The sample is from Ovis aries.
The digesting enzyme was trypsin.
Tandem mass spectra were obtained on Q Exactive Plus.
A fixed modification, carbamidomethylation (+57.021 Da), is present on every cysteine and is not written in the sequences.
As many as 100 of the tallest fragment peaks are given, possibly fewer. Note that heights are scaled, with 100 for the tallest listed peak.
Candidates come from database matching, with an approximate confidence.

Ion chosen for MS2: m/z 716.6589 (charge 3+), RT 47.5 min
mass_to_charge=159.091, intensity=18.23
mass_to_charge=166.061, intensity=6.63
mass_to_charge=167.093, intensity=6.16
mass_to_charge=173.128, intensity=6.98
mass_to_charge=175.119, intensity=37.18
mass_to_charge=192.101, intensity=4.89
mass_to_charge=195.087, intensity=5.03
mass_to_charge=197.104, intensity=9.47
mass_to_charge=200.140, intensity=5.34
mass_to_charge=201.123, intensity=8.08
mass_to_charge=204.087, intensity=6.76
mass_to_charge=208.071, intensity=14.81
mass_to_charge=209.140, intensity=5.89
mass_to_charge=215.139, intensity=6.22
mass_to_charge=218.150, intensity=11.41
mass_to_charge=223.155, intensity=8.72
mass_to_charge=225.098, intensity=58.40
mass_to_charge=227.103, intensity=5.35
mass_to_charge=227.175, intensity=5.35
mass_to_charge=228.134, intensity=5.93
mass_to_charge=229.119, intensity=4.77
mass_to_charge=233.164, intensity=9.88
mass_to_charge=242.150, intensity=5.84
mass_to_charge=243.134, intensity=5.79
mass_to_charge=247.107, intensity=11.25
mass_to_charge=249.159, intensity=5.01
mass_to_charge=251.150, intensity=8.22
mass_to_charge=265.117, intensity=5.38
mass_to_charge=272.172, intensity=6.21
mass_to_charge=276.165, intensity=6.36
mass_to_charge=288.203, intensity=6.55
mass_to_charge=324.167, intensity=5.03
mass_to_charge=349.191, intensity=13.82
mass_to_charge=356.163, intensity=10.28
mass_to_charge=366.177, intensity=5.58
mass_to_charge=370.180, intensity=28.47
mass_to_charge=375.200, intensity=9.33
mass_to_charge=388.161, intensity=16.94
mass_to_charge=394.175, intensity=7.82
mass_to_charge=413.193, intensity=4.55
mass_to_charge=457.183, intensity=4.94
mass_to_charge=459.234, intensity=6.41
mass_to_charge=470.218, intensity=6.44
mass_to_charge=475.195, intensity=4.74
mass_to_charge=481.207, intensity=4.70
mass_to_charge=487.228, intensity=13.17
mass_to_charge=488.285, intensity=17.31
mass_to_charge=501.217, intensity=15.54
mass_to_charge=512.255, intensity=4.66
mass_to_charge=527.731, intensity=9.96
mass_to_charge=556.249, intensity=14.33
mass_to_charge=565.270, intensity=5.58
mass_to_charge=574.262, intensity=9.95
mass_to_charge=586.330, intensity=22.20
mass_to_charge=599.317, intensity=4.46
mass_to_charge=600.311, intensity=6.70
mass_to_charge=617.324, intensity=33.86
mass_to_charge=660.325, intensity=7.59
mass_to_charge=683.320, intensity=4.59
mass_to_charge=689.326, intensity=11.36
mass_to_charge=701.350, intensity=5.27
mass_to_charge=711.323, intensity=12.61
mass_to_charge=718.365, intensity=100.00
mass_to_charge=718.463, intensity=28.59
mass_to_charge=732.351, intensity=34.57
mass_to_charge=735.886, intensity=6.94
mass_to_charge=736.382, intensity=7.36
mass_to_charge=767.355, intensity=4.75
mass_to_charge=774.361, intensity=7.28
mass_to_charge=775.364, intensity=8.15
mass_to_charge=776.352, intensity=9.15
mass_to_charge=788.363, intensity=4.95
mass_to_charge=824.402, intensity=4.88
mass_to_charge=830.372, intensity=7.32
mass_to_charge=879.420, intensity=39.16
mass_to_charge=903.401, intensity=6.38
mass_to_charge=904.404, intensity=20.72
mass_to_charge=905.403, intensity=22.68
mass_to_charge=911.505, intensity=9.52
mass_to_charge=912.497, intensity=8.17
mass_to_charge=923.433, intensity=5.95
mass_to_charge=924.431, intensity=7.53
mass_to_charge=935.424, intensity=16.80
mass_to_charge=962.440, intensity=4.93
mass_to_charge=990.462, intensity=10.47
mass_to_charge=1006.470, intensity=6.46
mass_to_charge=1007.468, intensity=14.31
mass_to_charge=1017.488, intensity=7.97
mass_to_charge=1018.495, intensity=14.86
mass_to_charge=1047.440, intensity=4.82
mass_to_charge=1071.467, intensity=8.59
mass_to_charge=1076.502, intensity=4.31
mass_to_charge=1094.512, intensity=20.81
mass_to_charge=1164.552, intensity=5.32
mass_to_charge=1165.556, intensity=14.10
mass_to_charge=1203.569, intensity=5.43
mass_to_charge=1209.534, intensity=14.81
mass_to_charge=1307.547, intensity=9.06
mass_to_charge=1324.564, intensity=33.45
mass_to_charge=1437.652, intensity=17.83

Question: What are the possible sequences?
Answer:
1. SHYSVHIDDSQFDELAER (confidence 99%)

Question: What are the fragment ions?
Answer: 175.119 [y1]; 375.200 [y3]; 488.285 [y4]; 617.324 [y5]; 732.351 [y6]; 879.420 [y7]; 1007.468 [y8]; 1094.512 [y9]; 1209.534 [y10]; 1324.564 [y11]; 1437.652 [y12]; 962.440 [y16^2+]; 225.098 [b2]; 388.161 [b3]; 475.195 [b4]; 574.262 [b5]; 711.323 [b6]; 356.163 [b6^2+]; 824.402 [b7]; 470.218 [b8^2+]; 527.731 [b9^2+]; 599.317 [y5-H2O]; 990.462 [y8-NH3]; 1076.502 [y9-H2O]; 1307.547 [y11-NH3]; 457.183 [b4-H2O]; 556.249 [b5-H2O]; 197.104 [a2]; 324.167 [SVH internal]; 366.177 [HID internal]; 481.207 [HIDD internal]; 487.228 [HYSV internal]

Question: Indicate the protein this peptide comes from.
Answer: Serine/threonine-protein phosphatase with EF-hands (PPEF1, A0A6P3THC6), residues 606 to 623 (other genes whose proteins hold it: 1).

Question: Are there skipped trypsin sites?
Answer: No missed cleavages.

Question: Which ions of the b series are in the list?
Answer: b2, b3, b4, b5, b6, b7, b8 and b9.

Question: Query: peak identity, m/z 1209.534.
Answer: The peak at m/z 1209.534 belongs to y10, i.e. the last 10 residues (DSQFDELAER), charge 1+.